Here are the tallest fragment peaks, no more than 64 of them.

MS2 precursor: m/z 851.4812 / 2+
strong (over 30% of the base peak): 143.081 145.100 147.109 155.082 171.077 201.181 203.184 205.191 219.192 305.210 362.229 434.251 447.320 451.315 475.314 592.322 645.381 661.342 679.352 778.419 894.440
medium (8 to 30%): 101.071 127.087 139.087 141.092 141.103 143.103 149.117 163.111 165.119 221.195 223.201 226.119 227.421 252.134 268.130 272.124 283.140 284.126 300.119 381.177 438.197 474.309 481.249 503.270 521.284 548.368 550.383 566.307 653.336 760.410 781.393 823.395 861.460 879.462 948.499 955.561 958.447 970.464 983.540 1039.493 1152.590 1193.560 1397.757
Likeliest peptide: [iTRAQ8plex]-ESASVTC[Carbamidomethyl]LVK[iTRAQ8plex] - 0.99
Modified residues: an iTRAQ 8-plex tag on the N-terminus, carbamidomethylation on C7 and an iTRAQ 8-plex tag on K10; Precursor error: -6.7 ppm; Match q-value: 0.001; Neutral mass: 1700.948 Da; Order not fixed by the main ion series: none
Assignments:
m/z 305.210: whole tag
m/z 434.251: b1
m/z 451.315: y1
m/z 503.270: b2-18
m/z 521.284: b2
m/z 550.383: y2
m/z 592.322: b3
m/z 661.342: b4-18
m/z 679.352: b4
m/z 760.410: b5-18
m/z 778.419: b5
m/z 861.460: b6-18
m/z 879.462: b6
m/z 1039.493: b7
m/z 1152.590: b8

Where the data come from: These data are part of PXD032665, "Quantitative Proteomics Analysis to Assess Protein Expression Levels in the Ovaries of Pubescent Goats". The sample under study is from Capra hircus. The sample: strain: Anhui white goat; material: ovary; itraq mix: prepubertal and pubertal ovaries. The peptides come from proteins digested with trypsin. The instrument was Q Exactive HF.